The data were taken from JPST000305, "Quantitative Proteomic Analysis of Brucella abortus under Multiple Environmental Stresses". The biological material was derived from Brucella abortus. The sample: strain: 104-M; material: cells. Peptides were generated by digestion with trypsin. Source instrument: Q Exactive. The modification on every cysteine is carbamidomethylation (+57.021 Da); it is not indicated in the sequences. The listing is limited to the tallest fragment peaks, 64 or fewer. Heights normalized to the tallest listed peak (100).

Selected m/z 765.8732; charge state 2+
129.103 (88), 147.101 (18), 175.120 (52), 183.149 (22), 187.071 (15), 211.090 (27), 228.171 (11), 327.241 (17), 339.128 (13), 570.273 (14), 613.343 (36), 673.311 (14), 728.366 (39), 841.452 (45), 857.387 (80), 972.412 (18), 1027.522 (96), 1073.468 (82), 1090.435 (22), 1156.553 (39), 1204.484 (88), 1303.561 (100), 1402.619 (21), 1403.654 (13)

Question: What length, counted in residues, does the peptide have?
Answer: The peptide has 13 residues.

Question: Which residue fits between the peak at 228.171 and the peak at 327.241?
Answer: It works out to 99.070, which fits valine (V) (residue mass 99.068).

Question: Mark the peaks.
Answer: 175.12 is y1, 228.17 is b2, 327.24 is b3, 570.27 is y4, 857.39 is y7, 972.41 is y8, 1073.47 is y9, 1204.48 is y10, 1303.56 is y11, 1402.62 is y12

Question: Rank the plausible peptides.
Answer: KVVMTDGTEYMTR, very strong, 99%

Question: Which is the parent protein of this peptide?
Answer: Large ribosomal subunit protein bL31 (rpmE, Q57BG4), residues 13 to 25.

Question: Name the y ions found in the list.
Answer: y1, y4, y7, y8, y9, y10, y11 and y12.